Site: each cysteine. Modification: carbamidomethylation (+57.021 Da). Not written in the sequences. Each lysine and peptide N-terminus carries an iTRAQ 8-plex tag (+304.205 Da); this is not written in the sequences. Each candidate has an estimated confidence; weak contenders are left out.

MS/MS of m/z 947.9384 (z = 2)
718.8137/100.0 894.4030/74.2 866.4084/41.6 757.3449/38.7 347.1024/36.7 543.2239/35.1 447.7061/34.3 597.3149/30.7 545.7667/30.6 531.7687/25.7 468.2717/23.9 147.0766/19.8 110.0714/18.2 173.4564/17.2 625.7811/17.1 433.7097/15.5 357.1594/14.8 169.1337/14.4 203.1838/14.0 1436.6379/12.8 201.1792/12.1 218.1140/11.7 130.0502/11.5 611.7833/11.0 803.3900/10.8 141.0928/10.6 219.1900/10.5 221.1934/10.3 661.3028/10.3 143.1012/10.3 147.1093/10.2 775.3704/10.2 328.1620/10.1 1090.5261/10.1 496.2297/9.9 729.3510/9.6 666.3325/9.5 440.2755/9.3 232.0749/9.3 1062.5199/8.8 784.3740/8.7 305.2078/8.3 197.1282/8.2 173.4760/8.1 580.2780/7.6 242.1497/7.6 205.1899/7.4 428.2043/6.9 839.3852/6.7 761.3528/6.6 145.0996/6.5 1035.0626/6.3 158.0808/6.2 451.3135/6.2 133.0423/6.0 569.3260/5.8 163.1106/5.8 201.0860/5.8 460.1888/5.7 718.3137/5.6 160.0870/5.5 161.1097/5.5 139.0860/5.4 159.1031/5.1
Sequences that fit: {"YECHPVCADLQAQ": "very strong"}
Formula: C73[13C]7H123N22[15N]O26S2; Calculated mass: 1893.8656 Da; Precursor error: -1.8 ppm; Matched intensity: 65%; Peptide ends: one end was not made by the enzyme
Interpreted peaks: 147.0766 (y_1); 218.1140 (y_2); 468.2717 (b_1); 597.3149 (b_2); 757.3449 (b_3); 894.4030 (b_4); 1090.5261 (b_6); 545.7667 (b_6^2+); 625.7811 (b_7^2+); 661.3028 (b_8^2+); 1436.6379 (b_9); 718.8137 (b_9^2+); 775.3704 (b_10^2+); 839.3852 (b_11^2+); 130.0502 (y_1-17); 201.0860 (y_2-17); 328.1620 (y_3-18); 440.2755 (a_1); 569.3260 (a_2); 729.3510 (a_3); 866.4084 (a_4); 169.1337 (int PV-28); 197.1282 (int PV); 232.0749 (int CA); 242.1497 (int LQ); 347.1024 (int CAD); 357.1594 (int PVC); 543.2239 (int PVCAD); 110.0714 (Imm-H); 133.0423 (Imm-C(cam))

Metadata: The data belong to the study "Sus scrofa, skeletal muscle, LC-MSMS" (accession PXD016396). Species of origin: Sus scrofa domesticus. Experimental condition: run type: fraction series; strain: Duroc x Landrace x Large White crossbred; material: longissimus dorsi skeletal muscle; multiplexed diets: control (1.31% lysine), lysine deficiency (0.83% lysine), lysine rescue, pooled reference; fraction: 8. The sample was digested using trypsin. For these measurements the instrument was Orbitrap Fusion and fragmentation was done by HCD.